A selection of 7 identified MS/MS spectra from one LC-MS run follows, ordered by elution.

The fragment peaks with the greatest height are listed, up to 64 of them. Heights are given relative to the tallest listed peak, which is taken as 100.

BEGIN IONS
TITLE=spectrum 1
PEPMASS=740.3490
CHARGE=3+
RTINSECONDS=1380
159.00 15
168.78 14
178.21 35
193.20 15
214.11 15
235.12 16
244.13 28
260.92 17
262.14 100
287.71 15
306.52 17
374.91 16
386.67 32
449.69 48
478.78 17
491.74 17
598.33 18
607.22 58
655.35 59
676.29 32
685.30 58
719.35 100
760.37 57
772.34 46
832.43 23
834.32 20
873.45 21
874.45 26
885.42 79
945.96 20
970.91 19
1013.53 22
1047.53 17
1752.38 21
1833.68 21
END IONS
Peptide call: YEHRADLPC[+57.0215]GSTIGPM[+15.9949]TAAR
P(correct): 90%
PTMs: carbamidomethylation on C9 and oxidation on M16
Calculated monoisotopic mass: 2218.0259 Da
Precursor mass error: -0.3 ppm
Residues the ladder does not order: Y1-D6, C9-T12, G14-R20
Fragment ions:
  719.35 y(7)+
  832.43 y(8)+
  772.34 b(6)+
  386.67 b(6)++
  885.42 b(7)+
  491.74 b(8)++
  598.33 y(6)-CH4SO+
  655.35 y(7)-CH4SO+
  1013.53 y(11)-CH4SO+
  685.30 b(12)-H2O++
  244.13 internal-TAA

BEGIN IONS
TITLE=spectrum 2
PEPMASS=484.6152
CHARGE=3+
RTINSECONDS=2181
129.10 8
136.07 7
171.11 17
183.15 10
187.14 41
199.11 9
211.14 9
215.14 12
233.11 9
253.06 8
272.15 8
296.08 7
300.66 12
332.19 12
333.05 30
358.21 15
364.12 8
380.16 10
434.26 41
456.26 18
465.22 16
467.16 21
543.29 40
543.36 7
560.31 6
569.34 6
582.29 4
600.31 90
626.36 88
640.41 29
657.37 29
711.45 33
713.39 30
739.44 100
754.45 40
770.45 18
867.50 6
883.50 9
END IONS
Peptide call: RGEILGLIGPNGAGK
P(correct): 99%
PTMs: none
Calculated monoisotopic mass: 1450.8256 Da
Precursor mass error: -1.3 ppm
Residues the ladder does not order: R1-I4, P10-N11, G12-K15
Fragment ions:
  332.19 y(4)+
  543.29 y(6)+
  272.15 y(6)++
  600.31 y(7)+
  300.66 y(7)++
  713.39 y(8)+
  883.50 y(10)+
  456.26 b(4)+
  569.34 b(5)+
  626.36 b(6)+
  739.44 b(7)+
  129.10 y(1)-H2O+
  711.45 a(7)+
  171.11 internal-LG

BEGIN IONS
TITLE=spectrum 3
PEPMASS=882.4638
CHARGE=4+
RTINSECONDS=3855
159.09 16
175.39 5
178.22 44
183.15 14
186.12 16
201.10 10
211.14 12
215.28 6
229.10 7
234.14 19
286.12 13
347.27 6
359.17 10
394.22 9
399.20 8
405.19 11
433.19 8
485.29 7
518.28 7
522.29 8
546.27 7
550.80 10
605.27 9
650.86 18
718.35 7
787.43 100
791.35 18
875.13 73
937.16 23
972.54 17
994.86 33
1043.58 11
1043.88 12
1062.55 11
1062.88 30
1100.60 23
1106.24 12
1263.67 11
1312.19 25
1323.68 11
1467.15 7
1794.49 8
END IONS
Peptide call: LPMGFTAWPPWRPGVLFTGDSLGAGKPASGAGISK
P(correct): 90%
PTMs: none
Calculated monoisotopic mass: 3525.8231 Da
Precursor mass error: +0.8 ppm
Residues the ladder does not order: L1-P2, T6-A7, P10-D20, S21-L22, G25-K26, P27-I33, S34-K35
Fragment ions:
  234.14 y(2)+
  787.43 y(9)+
  394.22 y(9)++
  972.54 y(11)+
  1043.58 y(12)+
  522.29 y(12)++
  1100.60 y(13)+
  550.80 y(13)++
  650.86 y(15)++
  1263.67 y(26)++
  1312.19 y(27)++
  875.13 y(27)+++
  937.16 y(28)+++
  1062.55 y(32)+++
  1106.24 y(33)+++
  211.14 b(2)+
  399.20 b(4)+
  546.27 b(5)+
  718.35 b(7)+
  183.15 a(2)+
  518.28 a(5)+
  186.12 internal-GK
  201.10 internal-PM-CO
  229.10 internal-PM
  286.12 internal-PMG
  359.17 internal-TAW
  433.19 internal-PMGF
  605.27 internal-PMGFTA
  159.09 imm(W)
  1062.88 y(32)+++ iso1

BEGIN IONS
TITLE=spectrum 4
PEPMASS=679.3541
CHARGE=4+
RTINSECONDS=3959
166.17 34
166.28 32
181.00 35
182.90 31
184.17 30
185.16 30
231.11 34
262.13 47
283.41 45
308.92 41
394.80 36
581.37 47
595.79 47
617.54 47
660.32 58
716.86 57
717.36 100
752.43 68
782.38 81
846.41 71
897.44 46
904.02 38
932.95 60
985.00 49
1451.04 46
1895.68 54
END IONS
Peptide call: ENAKPVIVATQMLESMIENSRPTR
P(correct): 90%
PTMs: none
Calculated monoisotopic mass: 2713.3891 Da
Precursor mass error: -0.7 ppm
Residues the ladder does not order: E1-I7, V8-T10, S15-R24
Fragment ions:
  595.79 y(10)++
  660.32 y(11)++
  716.86 y(12)++
  782.38 y(13)++
  846.41 y(14)++
  752.43 b(7)+

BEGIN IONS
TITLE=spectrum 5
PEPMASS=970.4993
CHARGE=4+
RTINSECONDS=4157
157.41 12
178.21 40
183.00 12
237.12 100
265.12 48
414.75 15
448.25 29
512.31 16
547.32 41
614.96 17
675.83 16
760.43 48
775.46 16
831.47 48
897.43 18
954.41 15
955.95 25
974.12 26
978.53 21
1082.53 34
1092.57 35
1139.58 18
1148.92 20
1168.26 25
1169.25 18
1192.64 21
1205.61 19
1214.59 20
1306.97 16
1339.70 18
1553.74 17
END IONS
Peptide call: TYLGPIESEDGLHYLRPETAQGIFVNFANVVTTAR
P(correct): 90%
PTMs: none
Calculated monoisotopic mass: 3877.9639 Da
Precursor mass error: +1.1 ppm
Residues the ladder does not order: T1-Y2, L3-G4, P5-G22, I23-V25, N29-V30, T32-R35
Fragment ions:
  448.25 y(4)+
  547.32 y(5)+
  760.43 y(7)+
  831.47 y(8)+
  978.53 y(9)+
  1092.57 y(10)+
  1148.92 y(31)+++
  1205.61 y(33)+++
  265.12 b(2)+
  1214.59 b(22)++
  237.12 a(2)+

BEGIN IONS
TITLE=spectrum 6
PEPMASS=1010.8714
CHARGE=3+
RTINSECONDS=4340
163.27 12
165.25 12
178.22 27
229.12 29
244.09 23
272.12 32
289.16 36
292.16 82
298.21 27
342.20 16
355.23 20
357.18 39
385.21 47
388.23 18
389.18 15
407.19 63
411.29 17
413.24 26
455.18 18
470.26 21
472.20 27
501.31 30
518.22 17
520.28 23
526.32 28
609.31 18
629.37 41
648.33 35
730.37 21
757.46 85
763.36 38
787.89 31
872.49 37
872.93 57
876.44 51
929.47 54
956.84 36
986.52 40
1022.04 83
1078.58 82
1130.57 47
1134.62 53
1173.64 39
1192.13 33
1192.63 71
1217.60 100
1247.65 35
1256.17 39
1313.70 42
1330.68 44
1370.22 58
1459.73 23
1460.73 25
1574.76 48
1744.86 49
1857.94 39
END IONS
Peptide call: YKDLQDIIAILGIDELSEEDKQLVNR
P(correct): 99%
PTMs: none
Calculated monoisotopic mass: 3029.5921 Da
Precursor mass error: +0.1 ppm
Residues the ladder does not order: Y1-K2, I8-I10, G12-I13, N25-R26
Fragment ions:
  289.16 y(2)+
  388.23 y(3)+
  501.31 y(4)+
  629.37 y(5)+
  757.46 y(6)+
  872.49 y(7)+
  1130.57 y(9)+
  1217.60 y(10)+
  609.31 y(10)++
  1330.68 y(11)+
  1459.73 y(12)+
  730.37 y(12)++
  1574.76 y(13)+
  787.89 y(13)++
  1744.86 y(15)+
  872.93 y(15)++
  1857.94 y(16)+
  929.47 y(16)++
  1134.62 y(20)++
  1192.13 y(21)++
  1256.17 y(22)++
  1370.22 y(24)++
  292.16 b(2)+
  407.19 b(3)+
  520.28 b(4)+
  648.33 b(5)+
  763.36 b(6)+
  876.44 b(7)+
  1173.64 b(10)+
  1247.65 y(22)-NH3++
  389.18 b(3)-H2O+
  229.12 internal-DL
  244.09 internal-QD
  298.21 internal-IIA
  342.20 internal-DII
  355.23 internal-AILG
  357.18 internal-DLQ
  411.29 internal-IIAI
  413.24 internal-DIIA
  470.26 internal-LQDI
  472.20 internal-DLQD
  1192.63 y(21)++ iso1
  1460.73 y(12)+ iso1

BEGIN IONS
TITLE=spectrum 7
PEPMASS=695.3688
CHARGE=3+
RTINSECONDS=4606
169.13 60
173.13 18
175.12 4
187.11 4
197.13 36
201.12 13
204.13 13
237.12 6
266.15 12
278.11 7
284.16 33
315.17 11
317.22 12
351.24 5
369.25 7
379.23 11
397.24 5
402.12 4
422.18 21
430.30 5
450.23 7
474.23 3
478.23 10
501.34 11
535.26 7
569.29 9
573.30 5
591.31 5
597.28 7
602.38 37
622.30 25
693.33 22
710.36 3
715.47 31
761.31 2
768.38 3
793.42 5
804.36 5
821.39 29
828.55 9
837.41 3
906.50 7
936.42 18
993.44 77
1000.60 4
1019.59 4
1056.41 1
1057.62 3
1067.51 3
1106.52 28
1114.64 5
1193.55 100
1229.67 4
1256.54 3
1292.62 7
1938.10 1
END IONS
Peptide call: TVNYITYDGGGDLLTALLGK
P(correct): 99%
PTMs: none
Calculated monoisotopic mass: 2083.0837 Da
Precursor mass error: +0.4 ppm
Residues the ladder does not order: T1-V2, T6-Y7, G11-D12, G19-K20
Fragment ions:
  204.13 y(2)+
  317.22 y(3)+
  430.30 y(4)+
  501.34 y(5)+
  602.38 y(6)+
  715.47 y(7)+
  828.55 y(8)+
  1000.60 y(10)+
  1057.62 y(11)+
  1114.64 y(12)+
  1229.67 y(13)+
  201.12 b(2)+
  315.17 b(3)+
  478.23 b(4)+
  591.31 b(5)+
  1256.54 b(12)+
  187.11 y(2)-NH3+
  573.30 b(5)-H2O+
  837.41 b(7)-H2O+
  173.13 a(2)+
  450.23 a(4)+

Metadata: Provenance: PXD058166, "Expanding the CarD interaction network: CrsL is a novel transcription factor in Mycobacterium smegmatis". Species sampled: Mycolicibacterium smegmatis. Sample details: material: cells; genotype: ApeB-FLAG; treatment: anhydrotetracycline induction; dose: 10 ng/mL anhydrotetracycline; time: stationary phase (24 h); medium: Middlebrook 7H9 with 0.2% glycerol and 0.05% Tween 80; extract: anti-FLAG immunoprecipitation eluate. Proteins were subjected to digestion with trypsin. Acquisition: HCD on Orbitrap Fusion Lumos.